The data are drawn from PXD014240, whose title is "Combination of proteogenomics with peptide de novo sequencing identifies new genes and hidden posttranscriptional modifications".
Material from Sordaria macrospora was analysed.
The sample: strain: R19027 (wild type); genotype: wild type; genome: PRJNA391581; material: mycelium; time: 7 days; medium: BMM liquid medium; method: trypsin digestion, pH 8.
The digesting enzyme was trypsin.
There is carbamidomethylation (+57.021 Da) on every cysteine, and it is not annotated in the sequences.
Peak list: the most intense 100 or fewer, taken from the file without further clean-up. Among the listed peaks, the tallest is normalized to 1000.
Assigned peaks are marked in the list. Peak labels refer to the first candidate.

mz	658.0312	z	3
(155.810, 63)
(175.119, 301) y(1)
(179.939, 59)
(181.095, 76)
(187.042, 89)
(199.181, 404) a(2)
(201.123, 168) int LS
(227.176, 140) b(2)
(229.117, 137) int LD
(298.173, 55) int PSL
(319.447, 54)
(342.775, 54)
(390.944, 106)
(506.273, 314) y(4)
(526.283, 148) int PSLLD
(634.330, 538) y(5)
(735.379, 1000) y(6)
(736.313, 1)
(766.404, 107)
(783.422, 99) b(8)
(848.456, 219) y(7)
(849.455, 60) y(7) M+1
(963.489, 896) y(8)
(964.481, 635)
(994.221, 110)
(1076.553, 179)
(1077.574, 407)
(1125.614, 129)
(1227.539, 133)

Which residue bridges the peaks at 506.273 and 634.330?
The gap amounts to 128.057; the matching residue is glutamine (Q) at residue mass 128.059.

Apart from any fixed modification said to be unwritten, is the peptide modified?
None.

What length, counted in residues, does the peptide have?
Residue count: 18.

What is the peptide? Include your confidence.
ILSGLDPSLLDLTQSMLR, 0.90

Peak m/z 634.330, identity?
m/z 634.330 corresponds to y(5), i.e. the last 5 residues (QSMLR), charge 1+.

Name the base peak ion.
m/z 735.379 = y(6); the last 6 residues (TQSMLR), charge 1+.

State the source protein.
Spindle pole body component (SMACR_01693, A0A8S9A4K5), residues 171 to 188.